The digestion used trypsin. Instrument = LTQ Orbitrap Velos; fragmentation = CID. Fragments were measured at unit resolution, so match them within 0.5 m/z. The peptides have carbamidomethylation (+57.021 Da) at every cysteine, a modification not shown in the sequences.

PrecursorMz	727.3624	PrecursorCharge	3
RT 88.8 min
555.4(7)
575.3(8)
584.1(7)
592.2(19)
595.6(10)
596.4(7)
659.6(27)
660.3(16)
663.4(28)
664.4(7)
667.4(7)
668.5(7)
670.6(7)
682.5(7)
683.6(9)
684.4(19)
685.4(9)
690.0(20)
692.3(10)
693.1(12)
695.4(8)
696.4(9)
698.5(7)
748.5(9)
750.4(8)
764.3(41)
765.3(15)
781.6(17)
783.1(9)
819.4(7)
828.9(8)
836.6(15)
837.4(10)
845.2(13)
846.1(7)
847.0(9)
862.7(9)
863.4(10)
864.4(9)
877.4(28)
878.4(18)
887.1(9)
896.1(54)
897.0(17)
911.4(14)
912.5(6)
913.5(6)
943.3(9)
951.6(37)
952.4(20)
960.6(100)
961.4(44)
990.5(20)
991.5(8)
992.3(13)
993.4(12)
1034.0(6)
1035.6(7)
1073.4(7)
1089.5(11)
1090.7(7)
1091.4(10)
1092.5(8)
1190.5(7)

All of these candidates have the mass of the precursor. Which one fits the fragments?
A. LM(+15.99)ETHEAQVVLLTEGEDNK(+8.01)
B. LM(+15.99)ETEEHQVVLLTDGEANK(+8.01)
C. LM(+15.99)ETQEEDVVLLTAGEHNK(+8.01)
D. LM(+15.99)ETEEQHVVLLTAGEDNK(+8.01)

Answer: C

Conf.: 99%
Marked peaks: {"575.3": "y5-NH3", "592.2": "y5", "663.4": "y6", "664.4": "y6 M+1", "750.4": "b13-H2O 2+", "764.3": "y7", "765.3": "y7 M+1", "781.6": "y14 2+", "877.4": "y8", "878.4": "y8 M+1", "896.1": "y16 2+", "951.6": "y17-H2O 2+", "960.6": "y17 2+", "990.5": "y9", "991.5": "y9 M+1", "992.3": "b8", "1034.0": "y18 2+", "1073.4": "b9-H2O", "1089.5": "y10", "1091.4": "b9", "1092.5": "b9 M+1", "1190.5": "b10"}